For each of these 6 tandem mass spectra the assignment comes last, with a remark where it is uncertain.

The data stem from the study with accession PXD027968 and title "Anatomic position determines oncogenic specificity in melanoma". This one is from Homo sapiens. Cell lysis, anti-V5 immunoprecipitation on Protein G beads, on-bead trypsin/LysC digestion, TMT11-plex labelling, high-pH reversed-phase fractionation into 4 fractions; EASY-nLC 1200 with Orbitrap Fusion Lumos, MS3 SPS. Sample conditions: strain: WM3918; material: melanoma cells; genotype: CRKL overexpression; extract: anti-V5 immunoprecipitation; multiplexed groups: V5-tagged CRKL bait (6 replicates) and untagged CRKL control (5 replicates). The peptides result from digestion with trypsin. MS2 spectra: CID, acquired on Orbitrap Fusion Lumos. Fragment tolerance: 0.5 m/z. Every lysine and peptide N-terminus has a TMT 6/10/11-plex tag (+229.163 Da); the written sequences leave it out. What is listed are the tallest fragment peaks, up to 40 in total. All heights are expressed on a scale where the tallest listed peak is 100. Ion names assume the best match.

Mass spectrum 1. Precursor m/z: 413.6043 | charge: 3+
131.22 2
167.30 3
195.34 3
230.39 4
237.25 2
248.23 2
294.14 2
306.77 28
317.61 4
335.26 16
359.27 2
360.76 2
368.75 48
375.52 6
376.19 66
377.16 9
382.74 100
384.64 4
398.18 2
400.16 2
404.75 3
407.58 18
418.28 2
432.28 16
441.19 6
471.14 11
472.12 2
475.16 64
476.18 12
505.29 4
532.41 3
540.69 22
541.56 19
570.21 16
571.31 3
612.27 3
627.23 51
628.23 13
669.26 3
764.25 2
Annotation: y1 +K at 376.19, y2 +V at 475.16, y3 +H at 612.27, y3 2+ at 306.77, y4 +G at 669.26, y4 2+ at 335.26, y5 2+ +V at 384.64, b2 +AV at 400.16, b3 +A at 471.14, b4 +V at 570.21, b5 +G at 627.23, b6 +H at 764.25, b6 2+ at 382.74, b7 2+ +V at 432.28, precursor-H2O 3+ at 407.58, y1 M+1 at 377.16, b3 M+1 at 472.12, y2 M+1 at 476.18, b4 M+1 at 571.31, b5 M+1 at 628.23
Peptide candidates: {"AVAVGHVK": "99%"}
Elemental formula: C51[13C]8H101N13[15N]2O13
Precursor mass error: -0.1 ppm
Intensity explained: 76%
Measured neutral mass: 1237.791 Da
Cleavage: one end was not made by the enzyme

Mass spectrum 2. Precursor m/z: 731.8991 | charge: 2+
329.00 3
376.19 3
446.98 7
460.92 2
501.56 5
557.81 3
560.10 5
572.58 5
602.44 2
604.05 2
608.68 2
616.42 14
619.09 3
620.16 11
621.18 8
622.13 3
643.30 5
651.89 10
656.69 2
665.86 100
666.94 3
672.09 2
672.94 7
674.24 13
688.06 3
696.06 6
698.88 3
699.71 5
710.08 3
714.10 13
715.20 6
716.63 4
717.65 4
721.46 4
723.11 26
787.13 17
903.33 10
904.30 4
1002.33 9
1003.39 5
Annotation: y4 at 460.92, y5 +V at 560.10, b3 +LFN at 604.05, b5 +WI at 903.33, b6 +V at 1002.33, y3-NH3 at 329.00, b5 M+1 at 904.30, b6 M+1 at 1003.39
Peptide candidates: {"LFNWIVDNVN": "70%"}
Measured neutral mass: 1461.784 Da

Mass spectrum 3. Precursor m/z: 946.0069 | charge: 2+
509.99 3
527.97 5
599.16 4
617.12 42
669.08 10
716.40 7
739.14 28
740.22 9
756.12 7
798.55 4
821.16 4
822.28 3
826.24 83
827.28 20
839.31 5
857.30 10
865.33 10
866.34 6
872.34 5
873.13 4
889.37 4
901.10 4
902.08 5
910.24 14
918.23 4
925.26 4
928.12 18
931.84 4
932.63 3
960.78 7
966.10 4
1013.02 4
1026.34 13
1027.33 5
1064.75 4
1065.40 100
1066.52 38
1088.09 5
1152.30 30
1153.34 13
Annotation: none
Peptide candidates: unknown
Measured neutral mass: 1889.999 Da

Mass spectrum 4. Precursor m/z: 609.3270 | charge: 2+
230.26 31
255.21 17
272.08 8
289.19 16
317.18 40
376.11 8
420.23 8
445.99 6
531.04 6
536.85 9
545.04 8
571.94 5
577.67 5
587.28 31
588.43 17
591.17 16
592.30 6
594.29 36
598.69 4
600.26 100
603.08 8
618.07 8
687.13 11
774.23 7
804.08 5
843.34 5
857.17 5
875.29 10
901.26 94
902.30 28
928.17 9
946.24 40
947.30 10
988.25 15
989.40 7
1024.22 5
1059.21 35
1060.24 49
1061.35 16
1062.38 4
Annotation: y2 +PR at 272.08, y5 +STA at 531.04, y6 +S at 618.07, y7 +W at 804.08, y8 +P at 901.26, b1 +S at 317.18, b4 +PWS at 687.13, b5 +S at 774.23, b6 +T at 875.29, b7 +A at 946.24, b6-H2O at 857.17, b7-H2O at 928.17, a1 at 289.19, y8 M+1 at 902.30, b7 M+1 at 947.30
Peptide candidates: {"SPWSSTAPR": "99%"}
Elemental formula: C51[13C]4H85N14[15N]O16
Precursor mass error: -0.7 ppm
Intensity explained: 40%
Measured neutral mass: 1216.639 Da
Cleavage: one end was not made by the enzyme

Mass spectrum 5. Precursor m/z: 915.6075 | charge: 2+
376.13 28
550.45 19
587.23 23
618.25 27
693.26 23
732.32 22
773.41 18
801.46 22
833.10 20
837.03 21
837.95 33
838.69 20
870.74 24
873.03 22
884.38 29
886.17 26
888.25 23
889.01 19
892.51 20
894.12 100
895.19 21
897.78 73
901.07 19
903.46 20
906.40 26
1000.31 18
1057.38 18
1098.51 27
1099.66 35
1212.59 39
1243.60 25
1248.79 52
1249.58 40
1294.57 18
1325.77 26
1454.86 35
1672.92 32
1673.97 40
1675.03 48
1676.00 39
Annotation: y1 +K at 376.13, y3 +IE at 618.25, b1 +K at 587.23, b3 +GE at 773.41, b6 +ILV at 1098.51
Peptide candidates: {"KGEILVIIEK via the M+1 peak": "40%", "SKVVLNLIEK": "5%"}
The fragments do not clearly separate these candidates.
Measured neutral mass: 1829.200 Da (M+1 peak)

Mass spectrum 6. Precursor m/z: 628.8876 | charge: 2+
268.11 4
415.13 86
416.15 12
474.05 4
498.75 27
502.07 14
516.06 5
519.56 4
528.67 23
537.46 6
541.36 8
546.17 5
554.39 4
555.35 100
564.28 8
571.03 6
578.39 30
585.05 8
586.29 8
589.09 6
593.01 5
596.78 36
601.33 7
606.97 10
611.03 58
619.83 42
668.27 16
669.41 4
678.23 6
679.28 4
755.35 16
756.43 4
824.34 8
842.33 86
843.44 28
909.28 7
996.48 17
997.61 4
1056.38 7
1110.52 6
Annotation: y4 at 415.13, y5 +S at 502.07, y6 +S at 589.09, b3 +VLL at 555.35, b4 +L at 668.27, b5 +S at 755.35, b6 +S at 842.33, b8 +PG at 996.48, y6-H2O at 571.03, b6-H2O at 824.34, precursor-H2O 2+ at 619.83, y4 M+1 at 416.15, b4 M+1 at 669.41, b5 M+1 at 756.43, b6 M+1 at 843.44, b8 M+1 at 997.61
Peptide candidates: {"VLLLSSPGLE": "98%"}
Elemental formula: C55[13C]4H102N11[15N]O17
Precursor mass error: +1.3 ppm
Intensity explained: 60%
Measured neutral mass: 1255.761 Da
Cleavage: one end was not made by the enzyme